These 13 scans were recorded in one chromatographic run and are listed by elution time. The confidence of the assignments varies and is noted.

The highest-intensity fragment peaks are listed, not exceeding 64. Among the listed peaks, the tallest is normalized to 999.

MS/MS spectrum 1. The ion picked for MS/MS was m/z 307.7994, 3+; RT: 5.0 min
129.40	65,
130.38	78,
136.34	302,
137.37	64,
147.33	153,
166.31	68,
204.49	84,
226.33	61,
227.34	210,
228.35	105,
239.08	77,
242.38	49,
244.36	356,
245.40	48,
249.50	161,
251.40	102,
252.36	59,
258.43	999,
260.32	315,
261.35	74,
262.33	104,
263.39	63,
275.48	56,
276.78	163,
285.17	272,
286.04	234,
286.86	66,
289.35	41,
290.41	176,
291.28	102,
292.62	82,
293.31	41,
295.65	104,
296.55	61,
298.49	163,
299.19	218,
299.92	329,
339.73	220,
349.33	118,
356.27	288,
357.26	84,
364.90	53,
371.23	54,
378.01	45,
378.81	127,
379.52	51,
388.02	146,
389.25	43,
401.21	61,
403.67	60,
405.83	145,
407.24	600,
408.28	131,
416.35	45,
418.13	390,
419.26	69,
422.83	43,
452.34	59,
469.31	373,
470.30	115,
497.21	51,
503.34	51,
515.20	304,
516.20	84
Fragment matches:
- y3 +DHM(+15.99), 418.13
- y4 +P, 515.20
- y4^2, 258.43
- y5^2 +Y, 339.73
- b3 +SRY, 407.24
- b6^2 +PDH, 378.81
- y2-H2O, 285.17
- imm Y, 136.34
- b3 iso1, 408.28
- y3 iso1, 419.26
- y4 iso1, 516.20
Call: SRYPDHM(+15.99) - 0.95
Precursor mass error: -5.1 ppm | Explained intensity: 37% | Cleavages seen: 4 of 6 | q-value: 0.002 | Precursor neutral mass: 920.376 Da

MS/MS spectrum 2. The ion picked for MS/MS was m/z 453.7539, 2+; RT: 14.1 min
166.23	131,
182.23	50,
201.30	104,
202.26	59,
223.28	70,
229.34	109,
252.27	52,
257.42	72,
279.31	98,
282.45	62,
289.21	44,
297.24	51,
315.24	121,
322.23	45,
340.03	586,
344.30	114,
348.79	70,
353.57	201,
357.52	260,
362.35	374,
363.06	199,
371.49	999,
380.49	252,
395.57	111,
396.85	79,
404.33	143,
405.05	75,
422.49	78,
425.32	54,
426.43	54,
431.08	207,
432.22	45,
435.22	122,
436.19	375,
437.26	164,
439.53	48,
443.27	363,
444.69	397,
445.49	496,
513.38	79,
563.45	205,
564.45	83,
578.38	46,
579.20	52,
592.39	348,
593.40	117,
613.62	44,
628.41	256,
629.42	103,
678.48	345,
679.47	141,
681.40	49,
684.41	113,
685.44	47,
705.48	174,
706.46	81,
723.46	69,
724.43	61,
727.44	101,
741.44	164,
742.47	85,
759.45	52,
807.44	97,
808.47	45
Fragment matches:
- y1 +F, 166.23
- y2 +L, 279.31
- y4 +RK, 563.45
- y4^2, 282.45
- y5 +D, 678.48
- y5^2, 340.03
- y6 +E, 807.44
- y6^2, 404.33
- b3 +VED, 344.30
- b5 +RK, 628.41
- b6 +L, 741.44
- b6^2, 371.49
- b6-H2O, 723.46
- a2, 201.30
- precursor-H2O^2, 444.69
- y4 iso1, 564.45
- b5 iso1, 629.42
- y5 iso1, 679.47
- b6 iso1, 742.47
- y6 iso1, 808.47
Call: VEDRKLF - 0.98
Precursor mass error: -4.2 ppm | Explained intensity: 43% | Cleavages seen: 5 of 6 | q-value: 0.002 | Precursor neutral mass: 905.493 Da

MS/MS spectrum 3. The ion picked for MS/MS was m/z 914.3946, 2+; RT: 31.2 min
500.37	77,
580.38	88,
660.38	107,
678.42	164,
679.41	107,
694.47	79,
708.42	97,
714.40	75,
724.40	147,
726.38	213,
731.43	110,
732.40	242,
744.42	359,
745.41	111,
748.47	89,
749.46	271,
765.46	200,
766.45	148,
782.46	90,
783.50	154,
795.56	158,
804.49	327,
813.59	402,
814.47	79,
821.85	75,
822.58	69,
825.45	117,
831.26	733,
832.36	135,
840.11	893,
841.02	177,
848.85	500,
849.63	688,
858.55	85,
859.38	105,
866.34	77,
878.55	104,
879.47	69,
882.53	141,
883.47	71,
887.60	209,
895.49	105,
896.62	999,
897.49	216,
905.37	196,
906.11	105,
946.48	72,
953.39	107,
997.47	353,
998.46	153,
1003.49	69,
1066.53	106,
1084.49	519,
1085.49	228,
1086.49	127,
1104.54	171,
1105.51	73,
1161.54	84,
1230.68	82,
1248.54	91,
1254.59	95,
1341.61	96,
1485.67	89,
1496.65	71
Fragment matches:
- y5, 580.38
- y7 +GS, 724.40
- y8 +T, 825.45
- y9 +G, 882.53
- y10 +N(+0.98), 997.47
- y11 +S, 1084.49
- y13 +GL, 1254.59
- y14 +S, 1341.61
- y16 +GS, 1485.67
- b9, 744.42
- b11 +SN(+0.98), 946.48
- b12 +G, 1003.49
- b13 +T, 1104.54
- b14 +G, 1161.54
- b15 +S, 1248.54
- b17 +TM(+15.99), 1496.65
- y11-H2O, 1066.53
- b9-H2O, 726.38
- precursor-H2O^2, 905.37
- b9 iso1, 745.41
- y9 iso1, 883.47
- y10 iso1, 998.46
- y11 iso1, 1085.49
- b13 iso1, 1105.51
Call: N(+0.98)GGLGSSGLSN(+0.98)GTGSTM(+15.99)EAL - 0.90
Precursor mass error: -5.1 ppm | Explained intensity: 30% | Cleavages seen: 11 of 19 | Precursor neutral mass: 1826.775 Da

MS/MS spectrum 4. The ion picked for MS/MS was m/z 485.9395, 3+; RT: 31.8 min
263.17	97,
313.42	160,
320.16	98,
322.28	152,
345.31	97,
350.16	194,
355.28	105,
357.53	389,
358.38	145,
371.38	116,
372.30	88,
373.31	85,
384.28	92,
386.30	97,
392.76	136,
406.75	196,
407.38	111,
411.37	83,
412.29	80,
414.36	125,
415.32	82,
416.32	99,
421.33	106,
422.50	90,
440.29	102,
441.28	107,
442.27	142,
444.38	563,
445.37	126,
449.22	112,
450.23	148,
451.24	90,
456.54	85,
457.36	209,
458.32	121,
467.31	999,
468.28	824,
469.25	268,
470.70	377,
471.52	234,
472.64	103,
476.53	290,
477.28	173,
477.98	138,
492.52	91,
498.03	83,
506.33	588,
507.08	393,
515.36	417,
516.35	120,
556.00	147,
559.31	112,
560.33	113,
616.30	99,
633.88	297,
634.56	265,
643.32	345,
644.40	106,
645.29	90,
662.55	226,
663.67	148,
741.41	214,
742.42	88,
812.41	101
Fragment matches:
- y3 +RGL, 345.31
- y4 +V, 444.38
- y5 +A, 515.36
- y6 +Q, 643.32
- y7^2 +A, 357.53
- b4, 442.27
- b7 +DAI, 741.41
- b7^2, 371.38
- b8 +A, 812.41
- b8^2, 406.75
- b9^2 +Q, 470.70
- b10^2 +A, 506.33
- b11^2 +V, 556.00
- b13^2 +RG, 662.55
- y8^2 or a4, 414.36
- b12^2 or y12-H2O^2, 633.88
- y4 iso1, 445.37
- y5 iso1, 516.35
- y6 iso1, 644.40
- b7 iso1, 742.42
Call: GIDRDAIAQAVRGL selected as M+1 - 0.99
Explained intensity: 39% | Cleavages seen: 7 of 13 | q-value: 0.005 | Precursor neutral mass: 1454.797 Da (M+1 peak)

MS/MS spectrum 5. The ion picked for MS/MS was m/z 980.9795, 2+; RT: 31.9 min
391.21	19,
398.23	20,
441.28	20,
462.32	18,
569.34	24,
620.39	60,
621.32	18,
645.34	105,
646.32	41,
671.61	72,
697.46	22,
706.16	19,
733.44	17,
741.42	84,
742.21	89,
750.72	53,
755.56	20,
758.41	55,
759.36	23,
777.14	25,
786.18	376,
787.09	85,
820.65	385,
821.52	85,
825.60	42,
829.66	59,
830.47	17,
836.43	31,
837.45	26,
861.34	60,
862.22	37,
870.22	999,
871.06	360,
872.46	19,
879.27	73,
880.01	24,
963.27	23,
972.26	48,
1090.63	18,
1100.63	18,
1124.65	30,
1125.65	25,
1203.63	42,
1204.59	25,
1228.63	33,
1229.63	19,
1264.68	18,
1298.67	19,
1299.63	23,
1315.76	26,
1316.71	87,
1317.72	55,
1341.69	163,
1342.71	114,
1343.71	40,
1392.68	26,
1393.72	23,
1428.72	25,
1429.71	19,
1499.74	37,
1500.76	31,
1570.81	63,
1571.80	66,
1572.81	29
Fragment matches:
- y3 +SVW, 391.21
- y4 +A, 462.32
- y6 +SA, 620.39
- y7 +I, 733.44
- y8 +Q, 861.34
- y12, 1392.68
- b4, 441.28
- b5 +Q, 569.34
- b6 +Q, 697.46
- b7 +Q, 825.60
- b9 +M(+15.99)Q, 1100.63
- b10 +Q, 1228.63
- b11 +I, 1341.69
- b12 +S, 1428.72
- b13 +A, 1499.74
- b14 +A, 1570.81
- y6 iso1, 621.32
- y8 iso1, 862.22
- b10 iso1, 1229.63
- b11 iso1, 1342.71
- y12 iso1, 1393.72
- b12 iso1, 1429.71
- b13 iso1, 1500.76
- b14 iso1, 1571.80
Call: AQQLQQQM(+15.99)QQISAASVW - 0.90
Precursor mass error: -1.4 ppm | Explained intensity: 21% | Cleavages seen: 10 of 16 | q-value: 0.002 | Precursor neutral mass: 1959.944 Da

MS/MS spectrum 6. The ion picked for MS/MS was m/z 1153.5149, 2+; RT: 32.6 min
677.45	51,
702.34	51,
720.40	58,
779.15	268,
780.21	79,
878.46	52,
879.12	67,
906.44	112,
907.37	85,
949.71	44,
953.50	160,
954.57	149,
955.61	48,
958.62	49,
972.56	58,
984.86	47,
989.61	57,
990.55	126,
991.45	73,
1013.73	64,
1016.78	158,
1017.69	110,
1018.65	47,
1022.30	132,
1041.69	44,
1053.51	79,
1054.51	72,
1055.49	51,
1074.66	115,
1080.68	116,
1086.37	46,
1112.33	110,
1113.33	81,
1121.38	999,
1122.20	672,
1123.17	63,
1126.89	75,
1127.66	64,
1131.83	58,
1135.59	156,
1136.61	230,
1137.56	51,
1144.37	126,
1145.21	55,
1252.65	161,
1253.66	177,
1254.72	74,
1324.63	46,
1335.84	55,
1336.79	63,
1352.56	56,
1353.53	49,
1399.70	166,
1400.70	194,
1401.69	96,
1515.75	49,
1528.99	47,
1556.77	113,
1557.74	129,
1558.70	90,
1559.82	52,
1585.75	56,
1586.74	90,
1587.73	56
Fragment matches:
- y6, 677.45
- y8 +FE, 953.50
- y11 +PSD, 1252.65
- y12 +M(+15.99), 1399.70
- y14 +AD, 1585.75
- y18^2, 1016.78
- b7, 720.40
- b9 +AD, 906.44
- b10 +M(+15.99), 1053.51
- b13 +PSD, 1352.56
- b7-H2O, 702.34
- a13, 1324.63
- precursor-H2O^2, 1144.37
- b13 iso1, 1353.53
Call: ASDFEGIADM(+15.99)PSDFEKGTKPF selected as M+1 - 0.99
Explained intensity: 18% | Cleavages seen: 6 of 20 | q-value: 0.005 | Precursor neutral mass: 2305.015 Da (M+1 peak)

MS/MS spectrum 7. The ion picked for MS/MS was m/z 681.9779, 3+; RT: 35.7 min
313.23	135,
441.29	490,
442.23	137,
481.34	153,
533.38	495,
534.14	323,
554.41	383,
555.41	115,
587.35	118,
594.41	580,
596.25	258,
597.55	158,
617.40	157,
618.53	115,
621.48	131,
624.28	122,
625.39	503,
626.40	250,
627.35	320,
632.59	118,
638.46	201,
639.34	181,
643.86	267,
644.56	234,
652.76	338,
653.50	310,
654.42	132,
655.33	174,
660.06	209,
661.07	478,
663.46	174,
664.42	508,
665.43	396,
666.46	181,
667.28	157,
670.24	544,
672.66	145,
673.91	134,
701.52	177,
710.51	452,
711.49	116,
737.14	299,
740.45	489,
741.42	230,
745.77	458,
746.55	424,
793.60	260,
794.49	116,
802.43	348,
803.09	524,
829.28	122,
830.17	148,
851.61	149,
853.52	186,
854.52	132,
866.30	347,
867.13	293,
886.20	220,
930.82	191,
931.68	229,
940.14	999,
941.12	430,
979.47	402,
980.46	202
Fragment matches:
- y2 +M(+15.99)F, 313.23
- y3 +K, 441.29
- y4 +I, 554.41
- y5 +A, 625.39
- y6 +D, 740.45
- y7 +L, 853.52
- y9^2 +PD, 533.38
- y10^2 +Q, 597.55
- y15^2, 886.20
- b9, 979.47
- b11^2 +PD, 596.25
- b12^2 +L, 652.76
- b13^2 +D, 710.51
- b14^2 +A, 745.77
- b15^2 +I, 802.43
- b16^2 +K, 866.30
- b17^2 +M(+15.99), 940.14
- b17^3, 627.35
- b9-H2O^2, 481.34
- b11-H2O^2, 587.35
- b13-H2O^2, 701.52
- b15-H2O^2, 793.60
- b12-H2O^2 or y17^3, 643.86
- y3 iso1, 442.23
- y4 iso1, 555.41
- y5 iso1, 626.40
- y6 iso1, 741.42
- y7 iso1, 854.52
- b9 iso1, 980.46
Call: N(+0.98)GTLDHPDQPDLDAIKM(+15.99)F - 0.95
Precursor mass error: -6.7 ppm | Explained intensity: 51% | Cleavages seen: 10 of 17 | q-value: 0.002 | Precursor neutral mass: 2042.912 Da

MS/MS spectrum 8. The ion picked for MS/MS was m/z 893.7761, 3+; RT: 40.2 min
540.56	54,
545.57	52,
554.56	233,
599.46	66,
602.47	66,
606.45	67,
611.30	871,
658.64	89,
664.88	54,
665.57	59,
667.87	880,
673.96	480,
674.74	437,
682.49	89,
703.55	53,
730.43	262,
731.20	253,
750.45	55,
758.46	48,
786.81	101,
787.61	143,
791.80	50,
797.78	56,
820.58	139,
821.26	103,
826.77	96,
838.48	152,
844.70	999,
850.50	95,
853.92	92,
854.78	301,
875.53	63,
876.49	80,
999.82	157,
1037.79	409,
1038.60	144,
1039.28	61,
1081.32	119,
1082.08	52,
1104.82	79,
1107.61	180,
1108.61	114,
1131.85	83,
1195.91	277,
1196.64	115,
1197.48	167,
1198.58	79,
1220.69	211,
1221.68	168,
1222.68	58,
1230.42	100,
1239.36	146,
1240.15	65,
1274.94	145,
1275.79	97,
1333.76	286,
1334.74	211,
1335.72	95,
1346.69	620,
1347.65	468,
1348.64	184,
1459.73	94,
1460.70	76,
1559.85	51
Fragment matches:
- y6, 606.45
- y12, 1346.69
- y12^2, 673.96
- y13 +L, 1459.73
- y13^2, 730.43
- y14^2 +L, 786.81
- y19^2, 999.82
- y21^2 +PI, 1104.82
- b6, 682.49
- b11, 1107.61
- b12 +L, 1220.69
- b12^2, 611.30
- b13 +L, 1333.76
- b19^2, 1037.79
- b20^2 +S, 1081.32
- b21^2 +T, 1131.85
- b22^2 +Q, 1195.91
- b23^2 +S, 1239.36
- b24^2 +A, 1274.94
- y12-H2O^2, 664.88
- b13-H2O^2, 658.64
- b11 iso1, 1108.61
- b12 iso1, 1221.68
- b13 iso1, 1334.74
- y12 iso1, 1347.65
- y13 iso1, 1460.70
Call: QQNTPIGDGPVLLPDN(+0.98)HYLSTQSAL - 0.90
Precursor mass error: -4.6 ppm | Explained intensity: 50% | Cleavages seen: 11 of 24 | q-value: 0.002 | Precursor neutral mass: 2678.306 Da

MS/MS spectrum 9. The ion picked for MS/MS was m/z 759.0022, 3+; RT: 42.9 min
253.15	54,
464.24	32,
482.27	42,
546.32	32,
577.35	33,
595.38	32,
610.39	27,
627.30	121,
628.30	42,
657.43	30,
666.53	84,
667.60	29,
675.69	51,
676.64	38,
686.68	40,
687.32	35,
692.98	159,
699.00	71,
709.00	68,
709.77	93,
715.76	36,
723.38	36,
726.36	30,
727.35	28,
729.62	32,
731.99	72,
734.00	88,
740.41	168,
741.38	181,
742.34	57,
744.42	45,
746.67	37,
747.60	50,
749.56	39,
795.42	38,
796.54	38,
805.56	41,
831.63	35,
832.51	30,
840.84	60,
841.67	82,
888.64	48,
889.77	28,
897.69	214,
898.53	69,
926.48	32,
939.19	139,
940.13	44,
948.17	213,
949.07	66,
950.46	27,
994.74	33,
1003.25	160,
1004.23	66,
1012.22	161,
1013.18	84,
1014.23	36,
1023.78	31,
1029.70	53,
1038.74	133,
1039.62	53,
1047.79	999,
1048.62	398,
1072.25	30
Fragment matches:
- y2 +AY, 253.15
- y4 +TQ, 482.27
- y5 +L, 595.38
- y7 +EA, 795.42
- y8 +M, 926.48
- b9, 744.42
- b20^2, 897.69
- b21^2 +T, 948.17
- b22^2 +Q, 1012.22
- b23^2 +A, 1047.79
- y4-H2O, 464.24
- b9-H2O, 726.36
- b21-H2O^2, 939.19
- b23-H2O^2, 1038.74
- y6 or b16-H2O^2, 666.53
- b12 or b22-H2O^2, 1003.25
Call: N(+0.98)GGLGSSGLSN(+0.98)GTGSTMEALTQAY - 0.80
Precursor neutral mass: 2273.985 Da

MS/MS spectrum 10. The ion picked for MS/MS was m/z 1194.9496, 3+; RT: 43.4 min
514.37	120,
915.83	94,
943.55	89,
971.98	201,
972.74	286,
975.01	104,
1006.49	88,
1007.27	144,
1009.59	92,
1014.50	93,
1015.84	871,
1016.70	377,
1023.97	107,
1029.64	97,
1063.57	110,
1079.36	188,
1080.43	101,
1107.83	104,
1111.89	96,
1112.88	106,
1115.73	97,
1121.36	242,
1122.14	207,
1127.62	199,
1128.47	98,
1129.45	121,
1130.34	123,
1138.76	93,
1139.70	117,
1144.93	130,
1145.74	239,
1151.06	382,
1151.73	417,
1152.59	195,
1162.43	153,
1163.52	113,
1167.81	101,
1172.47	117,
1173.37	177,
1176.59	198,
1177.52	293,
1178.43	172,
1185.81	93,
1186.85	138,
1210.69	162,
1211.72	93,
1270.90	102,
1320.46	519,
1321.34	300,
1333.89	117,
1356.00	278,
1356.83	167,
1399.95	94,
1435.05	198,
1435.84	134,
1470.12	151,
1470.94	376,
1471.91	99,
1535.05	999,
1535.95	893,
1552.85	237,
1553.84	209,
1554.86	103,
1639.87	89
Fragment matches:
- y5, 514.37
- y10, 943.55
- y13 +PAV, 1210.69
- y17, 1552.85
- y18 +S, 1639.87
- y27^2, 1333.89
- b18^2, 915.83
- b19^2 +L, 971.98
- b20^2 +S, 1015.84
- b22^2 +PS, 1107.83
- b24^2 +SA, 1186.85
- b26^2 +PA, 1270.90
- b27^2 +V, 1320.46
- b28^2 +A, 1356.00
- b30^2 +SA, 1435.05
- b31^2 +A, 1470.12
- b32^2 +E, 1535.05
- b23^2 or b36^3, 1151.06
- y24^2 or b24-H2O^2, 1177.52
- y13 iso1, 1211.72
- y17 iso1, 1553.84
Call: AAARAAVSAFPTDSLERDLSPSSAPAVASAAEPTLAL selected as M+1 - 0.90
Explained intensity: 42% | Cleavages seen: 12 of 36 | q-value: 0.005 | Precursor neutral mass: 3581.827 Da (M+1 peak)

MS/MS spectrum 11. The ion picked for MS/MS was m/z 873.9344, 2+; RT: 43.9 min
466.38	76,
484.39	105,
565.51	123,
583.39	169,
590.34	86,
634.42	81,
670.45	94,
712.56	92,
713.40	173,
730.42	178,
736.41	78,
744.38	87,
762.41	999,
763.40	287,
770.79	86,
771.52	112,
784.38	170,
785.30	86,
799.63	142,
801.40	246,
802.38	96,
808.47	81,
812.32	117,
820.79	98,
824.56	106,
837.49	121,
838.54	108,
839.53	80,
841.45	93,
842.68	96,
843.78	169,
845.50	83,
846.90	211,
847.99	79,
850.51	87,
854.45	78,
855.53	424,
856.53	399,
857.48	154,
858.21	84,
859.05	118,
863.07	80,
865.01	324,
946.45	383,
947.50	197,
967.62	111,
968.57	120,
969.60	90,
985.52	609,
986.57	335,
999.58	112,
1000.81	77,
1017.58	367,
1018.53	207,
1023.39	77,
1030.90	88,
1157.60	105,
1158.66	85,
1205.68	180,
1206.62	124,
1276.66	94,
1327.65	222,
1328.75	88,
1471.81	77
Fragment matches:
- y7, 590.34
- y9 +N(+0.98)G, 762.41
- y11 +AL, 946.45
- y12 +A, 1017.58
- y14 +GM, 1205.68
- y15 +A, 1276.66
- b8, 730.42
- b9 +A, 801.40
- b11 +AL, 985.52
- b13 +N(+0.98)G, 1157.60
- b15 +GL, 1327.65
- b17 +GS, 1471.81
- y9-H2O, 744.38
- b8-NH3, 713.40
- b9-NH3, 784.38
- b10-H2O, 854.45
- b11-H2O, 967.62
- b11-NH3, 968.57
- precursor-H2O^2, 865.01
- y9 iso1, 763.40
- b9-NH3 iso1, 785.30
- b9 iso1, 802.38
- y11 iso1, 947.50
- b11-NH3 iso1, 969.60
- b11 iso1, 986.57
- y12 iso1, 1018.53
- b13 iso1, 1158.66
- y14 iso1, 1206.62
- b15 iso1, 1328.75
Call: NVGSLAGMAALN(+0.98)GGLGSSGL - 0.85
Precursor mass error: -4.3 ppm | Explained intensity: 59% | Cleavages seen: 8 of 19 | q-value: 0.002 | Precursor neutral mass: 1745.854 Da

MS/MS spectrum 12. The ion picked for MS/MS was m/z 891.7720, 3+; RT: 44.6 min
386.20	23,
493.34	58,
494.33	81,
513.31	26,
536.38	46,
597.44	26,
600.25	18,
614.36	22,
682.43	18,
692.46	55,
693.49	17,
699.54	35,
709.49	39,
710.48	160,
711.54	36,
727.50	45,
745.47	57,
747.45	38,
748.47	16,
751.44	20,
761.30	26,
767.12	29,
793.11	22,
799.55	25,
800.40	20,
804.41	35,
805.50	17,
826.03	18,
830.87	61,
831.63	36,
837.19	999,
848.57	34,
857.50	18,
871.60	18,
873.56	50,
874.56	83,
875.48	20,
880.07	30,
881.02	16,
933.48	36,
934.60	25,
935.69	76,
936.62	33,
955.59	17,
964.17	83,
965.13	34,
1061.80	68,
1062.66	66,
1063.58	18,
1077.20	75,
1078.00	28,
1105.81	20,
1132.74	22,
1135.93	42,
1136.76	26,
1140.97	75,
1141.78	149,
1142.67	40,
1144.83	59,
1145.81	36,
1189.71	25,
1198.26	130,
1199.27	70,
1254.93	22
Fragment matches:
- y7, 747.45
- y8 +G, 804.41
- y9 +E, 933.48
- y10 +K, 1061.80
- y11 +Q, 1189.71
- y16^2, 767.12
- b10, 1141.78
- b14^2, 699.54
- b18^2, 935.69
- b19^2 +G, 964.17
- b21^2 +PE, 1077.20
- b24^2 +GAN, 1198.26
- b25^2 +L, 1254.93
- b25^3, 837.19
- y7 iso1, 748.47
- y8 iso1, 805.50
- y9 iso1, 934.60
- b10 iso1, 1142.67
Call: N(+0.98)QNLLTQQSIGAAGSQKEGPEGANLF - 0.40; else NQN(+0.98)LLTQQSIGAAGSQKEGPEGANLF - 0.30; else NQNLLTQ(+0.98)QSIGAAGSQKEGPEGANLF - 0.05; else NQNLLTQQ(+0.98)SIGAAGSQKEGPEGANLF - 0.05
Precursor neutral mass: 2672.294 Da

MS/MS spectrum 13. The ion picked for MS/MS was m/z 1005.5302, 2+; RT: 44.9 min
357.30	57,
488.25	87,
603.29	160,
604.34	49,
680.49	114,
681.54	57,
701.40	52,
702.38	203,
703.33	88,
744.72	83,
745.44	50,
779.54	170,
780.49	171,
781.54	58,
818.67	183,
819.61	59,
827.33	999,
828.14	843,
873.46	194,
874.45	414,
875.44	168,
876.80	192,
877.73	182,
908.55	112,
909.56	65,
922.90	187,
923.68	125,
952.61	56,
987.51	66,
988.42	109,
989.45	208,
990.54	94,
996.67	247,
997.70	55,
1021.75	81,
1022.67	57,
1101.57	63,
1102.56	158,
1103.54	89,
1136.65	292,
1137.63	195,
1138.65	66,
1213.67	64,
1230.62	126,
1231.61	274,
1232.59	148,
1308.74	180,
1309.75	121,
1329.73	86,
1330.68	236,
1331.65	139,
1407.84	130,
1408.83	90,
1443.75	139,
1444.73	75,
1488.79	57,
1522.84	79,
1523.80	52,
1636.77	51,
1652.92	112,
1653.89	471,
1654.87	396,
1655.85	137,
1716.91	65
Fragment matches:
- y4, 488.25
- y5 +N(+0.98), 603.29
- y6 +V, 702.38
- y8 +GD, 874.45
- y9 +D, 989.45
- y10 +L, 1102.56
- y11 +E, 1231.61
- y12 +V, 1330.68
- y13 +L, 1443.75
- y15 +PI, 1653.89
- y15^2, 827.33
- b4, 357.30
- b7 +PIL, 680.49
- b8 +V, 779.54
- b9 +E, 908.55
- b10 +L, 1021.75
- b11 +D, 1136.65
- b13 +GD, 1308.74
- b14 +V, 1407.84
- b15 +N(+0.98), 1522.84
- b17 +GH, 1716.91
- y11-H2O, 1213.67
- y15-NH3, 1636.77
- y15-H2O^2, 818.67
- precursor-H2O^2, 996.67
- y5 iso1, 604.34
- b7 iso1, 681.54
- y6 iso1, 703.33
- y8 iso1, 875.44
- b9 iso1, 909.56
- y9 iso1, 990.54
- b10 iso1, 1022.67
- y10 iso1, 1103.54
- b11 iso1, 1137.63
- y11 iso1, 1232.59
- b13 iso1, 1309.75
- y12 iso1, 1331.65
- b14 iso1, 1408.83
- y13 iso1, 1444.73
- b15 iso1, 1523.80
- y15 iso1, 1654.87
Call: TGVVPILVELDGDVN(+0.98)GHKF - 0.98
Precursor mass error: -0.6 ppm | Explained intensity: 69% | Cleavages seen: 11 of 18 | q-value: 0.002 | Precursor neutral mass: 2009.046 Da

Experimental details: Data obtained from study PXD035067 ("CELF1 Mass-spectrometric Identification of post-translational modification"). Organism: Homo sapiens. Sample details: strain: MCF-10A; material: cells, GFP-CELF1 immunoprecipitate gel band; genotype: overexpression of GFP-tagged wild-type CELF1; extract: chymotrypsin digest. The peptides result from digestion with chymotrypsin. The instrument was Orbitrap Fusion Lumos, and the fragmentation method was CID. Fragments were measured at unit resolution, so match them within 0.5 m/z.